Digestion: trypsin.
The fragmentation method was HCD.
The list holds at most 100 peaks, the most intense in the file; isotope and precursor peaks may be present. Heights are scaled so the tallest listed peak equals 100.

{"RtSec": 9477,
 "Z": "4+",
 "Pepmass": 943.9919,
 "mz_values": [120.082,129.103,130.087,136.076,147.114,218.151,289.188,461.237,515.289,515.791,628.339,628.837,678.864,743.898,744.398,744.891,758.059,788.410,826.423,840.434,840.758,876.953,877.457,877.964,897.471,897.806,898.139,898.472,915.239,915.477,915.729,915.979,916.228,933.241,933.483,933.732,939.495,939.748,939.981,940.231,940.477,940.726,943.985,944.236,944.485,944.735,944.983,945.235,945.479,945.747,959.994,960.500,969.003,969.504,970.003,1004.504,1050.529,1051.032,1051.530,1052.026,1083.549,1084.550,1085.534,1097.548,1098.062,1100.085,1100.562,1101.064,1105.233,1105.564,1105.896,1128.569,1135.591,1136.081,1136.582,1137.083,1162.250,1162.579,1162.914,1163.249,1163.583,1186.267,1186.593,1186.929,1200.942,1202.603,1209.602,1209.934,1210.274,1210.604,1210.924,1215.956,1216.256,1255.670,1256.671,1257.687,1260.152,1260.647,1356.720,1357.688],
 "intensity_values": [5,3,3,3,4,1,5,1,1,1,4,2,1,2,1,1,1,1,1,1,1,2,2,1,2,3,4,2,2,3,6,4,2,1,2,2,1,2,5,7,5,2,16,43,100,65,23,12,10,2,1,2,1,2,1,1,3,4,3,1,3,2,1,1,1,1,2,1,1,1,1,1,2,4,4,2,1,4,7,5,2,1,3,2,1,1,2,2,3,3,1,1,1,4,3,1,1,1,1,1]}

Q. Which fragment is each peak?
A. 120.082 imm F; 129.103 y1-H2O; 130.087 y1-NH3; 136.076 imm Y; 147.114 y1; 218.151 y2; 289.188 y3; 461.237 y5; 515.289 y10++; 515.791 y10++ 13C; 628.339 y12++; 628.837 y12++ 13C; 678.864 y13++; 826.423 b15++; 876.953 b16++; 877.457 b16++ 13C; 877.964 b16++ 13C2; 897.471 y25+++; 897.806 y25+++ 13C; 898.139 y25+++ 13C2; 898.472 y25+++ 13C3; 915.239 y34++++; 915.477 b25+++; 939.495 p-H2O++++; 939.748 p-NH3++++; 943.985 p++++; 944.236 p++++ 13C; 944.485 p++++ 13C2; 944.735 p++++ 13C3; 959.994 b18-H2O++; 960.500 b18-H2O++ 13C; 969.003 b18++; 969.504 b18++ 13C; 970.003 b18++ 13C2; 1050.529 b19++; 1051.032 b19++ 13C; 1051.530 b19++ 13C2; 1052.026 b19++ 13C3; 1083.549 b10; 1084.550 b10 13C; 1100.085 b20++; 1135.591 b21++; 1162.250 b32+++; 1162.579 b32+++ 13C; 1162.914 b32+++ 13C2; 1163.249 b32+++ 13C3; 1209.602 b34+++; 1209.934 b34+++ 13C; 1210.274 b34+++ 13C2; 1210.604 b34+++ 13C3; 1255.670 y12; 1256.671 y12 13C; 1356.720 y13

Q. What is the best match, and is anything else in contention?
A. {"N(+0.98)GRVEIIANDQGNRITPSYVAFTPEGERLIGDAAK": "99%"}